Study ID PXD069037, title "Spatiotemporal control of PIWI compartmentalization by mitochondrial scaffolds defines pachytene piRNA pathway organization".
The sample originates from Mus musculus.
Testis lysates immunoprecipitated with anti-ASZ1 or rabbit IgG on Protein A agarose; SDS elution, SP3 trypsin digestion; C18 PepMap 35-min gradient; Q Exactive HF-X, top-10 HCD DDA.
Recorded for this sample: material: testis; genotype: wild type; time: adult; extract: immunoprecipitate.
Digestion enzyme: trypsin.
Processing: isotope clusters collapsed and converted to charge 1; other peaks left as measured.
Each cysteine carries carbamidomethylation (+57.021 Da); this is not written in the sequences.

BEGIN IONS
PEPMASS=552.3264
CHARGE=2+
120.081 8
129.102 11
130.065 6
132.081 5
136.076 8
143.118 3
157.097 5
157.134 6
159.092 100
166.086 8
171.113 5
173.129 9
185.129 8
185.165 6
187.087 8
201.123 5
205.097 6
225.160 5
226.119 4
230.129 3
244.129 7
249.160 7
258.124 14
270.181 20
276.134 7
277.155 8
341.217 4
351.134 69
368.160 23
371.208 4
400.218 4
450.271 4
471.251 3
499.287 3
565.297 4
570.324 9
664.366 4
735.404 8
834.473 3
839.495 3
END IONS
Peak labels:
| m/z | ion |
|---|---|
| 270.181 | b3 |
| 129.102 | a2 |
| 166.086 | y1 |
| 735.404 | y7 |
| 120.081 | imm(F) |
| 157.097 | b2 |
| 565.297 | y5 |
| 664.366 | y6 |
| 450.271 | y4 |
| 839.495 | b9 |
| 834.473 | y8 |
Potential peptides:
1. VGLVAVDKGVF - very high
PTMs: none | Calculated monoisotopic mass: 1102.6386 Da | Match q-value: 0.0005 | Termini: one end was not made by the enzyme | Order not fixed by the main ion series: V1-G2, K8-G9